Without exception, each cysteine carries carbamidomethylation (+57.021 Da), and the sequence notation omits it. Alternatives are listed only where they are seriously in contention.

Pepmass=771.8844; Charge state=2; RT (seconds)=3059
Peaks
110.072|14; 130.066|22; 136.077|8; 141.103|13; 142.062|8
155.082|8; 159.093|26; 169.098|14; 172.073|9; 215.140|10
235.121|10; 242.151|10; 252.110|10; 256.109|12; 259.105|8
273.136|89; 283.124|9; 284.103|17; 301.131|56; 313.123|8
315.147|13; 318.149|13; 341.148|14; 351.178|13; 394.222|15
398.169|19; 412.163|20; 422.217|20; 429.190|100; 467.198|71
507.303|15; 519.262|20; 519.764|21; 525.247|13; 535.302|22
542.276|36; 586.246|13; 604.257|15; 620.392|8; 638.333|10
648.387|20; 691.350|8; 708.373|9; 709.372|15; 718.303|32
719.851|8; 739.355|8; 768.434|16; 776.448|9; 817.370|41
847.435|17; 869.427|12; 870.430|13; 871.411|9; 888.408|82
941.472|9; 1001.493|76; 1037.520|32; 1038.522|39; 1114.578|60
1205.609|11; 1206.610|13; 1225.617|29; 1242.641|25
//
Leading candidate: NWQLLAVNHPGYM, probability 99%
Elemental formula: C71H103N19O18S; Error: +6.0 ppm; Protein's organism: Homo sapiens
Peak annotations:
110.072	H immonium
136.077	Y immonium
155.082	PG internal
159.093	W immonium
235.121	HP internal
242.151	QL internal
252.110	NH internal
273.136	a2
283.124	b2-H2O
284.103	b2-NH3
301.131	b2
313.123	y2
315.147	WQ internal
318.149	PGY internal
351.178	VNH internal
412.163	b3-NH3
422.217	AVNH internal
429.190	b3
467.198	y4
525.247	b4-NH3
542.276	b4
604.257	y5
638.333	b5-NH3
709.372	b6-NH3
718.303	y6
817.370	y7
888.408	y8
1001.493	y9
1114.578	y10
1225.617	y11-NH3
1242.641	y11

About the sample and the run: The origin of the sample is Homo sapiens. The technique used to fragment the peptides was HCD.